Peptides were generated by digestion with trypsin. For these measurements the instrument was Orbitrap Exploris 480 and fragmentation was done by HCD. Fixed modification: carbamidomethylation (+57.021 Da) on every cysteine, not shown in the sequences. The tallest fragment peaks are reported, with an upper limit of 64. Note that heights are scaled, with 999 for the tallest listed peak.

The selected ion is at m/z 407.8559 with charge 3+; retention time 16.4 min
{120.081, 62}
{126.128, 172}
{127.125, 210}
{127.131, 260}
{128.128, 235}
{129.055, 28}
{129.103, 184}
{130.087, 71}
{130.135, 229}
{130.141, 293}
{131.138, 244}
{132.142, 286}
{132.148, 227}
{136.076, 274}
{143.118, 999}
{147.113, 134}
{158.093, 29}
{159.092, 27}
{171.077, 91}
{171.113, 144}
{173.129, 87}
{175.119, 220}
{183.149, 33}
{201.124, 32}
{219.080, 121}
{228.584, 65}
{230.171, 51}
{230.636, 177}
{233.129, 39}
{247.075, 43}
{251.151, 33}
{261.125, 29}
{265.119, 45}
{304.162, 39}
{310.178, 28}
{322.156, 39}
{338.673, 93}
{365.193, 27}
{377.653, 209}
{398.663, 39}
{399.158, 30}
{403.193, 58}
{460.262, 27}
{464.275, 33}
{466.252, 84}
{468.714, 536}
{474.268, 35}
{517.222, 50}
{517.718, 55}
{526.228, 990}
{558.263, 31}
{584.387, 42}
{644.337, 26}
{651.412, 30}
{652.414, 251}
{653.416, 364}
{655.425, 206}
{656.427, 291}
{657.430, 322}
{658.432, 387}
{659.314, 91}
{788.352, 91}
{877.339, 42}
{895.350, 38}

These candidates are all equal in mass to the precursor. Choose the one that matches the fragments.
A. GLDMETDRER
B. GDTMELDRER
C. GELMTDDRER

Final answer: A, GLDMETDRER.

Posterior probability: 99%
Ion assignments:
mz,ion
143.12,a2
158.09,y1-17
171.11,b2
175.12,y1
230.64,y3^2
304.16,y2
338.67,y5^2
403.19,y6^2
460.26,y3
468.71,y7^2
517.22,y8-18^2
517.72,y8-17^2
526.23,y8^2
558.26,y4-17
659.31,y5-17
788.35,y6-17